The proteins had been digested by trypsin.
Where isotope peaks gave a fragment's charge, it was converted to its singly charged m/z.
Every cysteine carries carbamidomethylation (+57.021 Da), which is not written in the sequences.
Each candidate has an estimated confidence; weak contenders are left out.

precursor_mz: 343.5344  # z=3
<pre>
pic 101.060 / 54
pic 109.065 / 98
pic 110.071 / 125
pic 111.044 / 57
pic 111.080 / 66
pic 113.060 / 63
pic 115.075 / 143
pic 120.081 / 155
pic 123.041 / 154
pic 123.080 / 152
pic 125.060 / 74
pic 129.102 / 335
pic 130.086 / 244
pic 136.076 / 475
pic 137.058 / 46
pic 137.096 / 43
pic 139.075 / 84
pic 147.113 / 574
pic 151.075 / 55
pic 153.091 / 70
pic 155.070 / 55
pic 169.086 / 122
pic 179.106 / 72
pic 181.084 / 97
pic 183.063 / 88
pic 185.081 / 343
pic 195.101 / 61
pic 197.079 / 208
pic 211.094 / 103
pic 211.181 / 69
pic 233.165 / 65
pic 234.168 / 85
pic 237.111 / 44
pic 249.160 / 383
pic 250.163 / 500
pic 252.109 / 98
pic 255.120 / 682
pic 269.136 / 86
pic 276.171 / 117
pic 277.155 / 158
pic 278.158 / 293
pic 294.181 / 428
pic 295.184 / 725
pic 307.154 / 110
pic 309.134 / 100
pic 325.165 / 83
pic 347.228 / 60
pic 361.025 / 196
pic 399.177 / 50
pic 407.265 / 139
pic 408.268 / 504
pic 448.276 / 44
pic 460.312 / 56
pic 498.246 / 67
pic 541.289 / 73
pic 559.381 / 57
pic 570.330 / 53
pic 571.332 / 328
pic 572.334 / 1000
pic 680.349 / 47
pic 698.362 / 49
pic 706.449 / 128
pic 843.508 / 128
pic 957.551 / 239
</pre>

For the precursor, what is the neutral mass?
1027.581 Da, the result of (m/z minus 1.00728) times 3.

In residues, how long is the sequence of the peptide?
It contains 10 residues.

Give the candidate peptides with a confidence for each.
AGGHFVISIK (99%)

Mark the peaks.
110.07: imm H; 120.08: imm F; 129.10: y1-H2O; 130.09: y1-NH3; 147.11: y1; 347.23: y3; 460.31: y4; 559.38: y5; 706.45: y6; 843.51: y7; 957.55: y9

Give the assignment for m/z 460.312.
At m/z 460.312: y4, corresponding to the last 4 residues (ISIK), charge 1+.

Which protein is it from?
Mediator of RNA polymerase II transcription subunit 36a-like (LOC104225275, A0A1U7W5N2, Nicotiana sylvestris), residues 247 to 256; number of other genes with the same peptide: 2.

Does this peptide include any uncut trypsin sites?
No.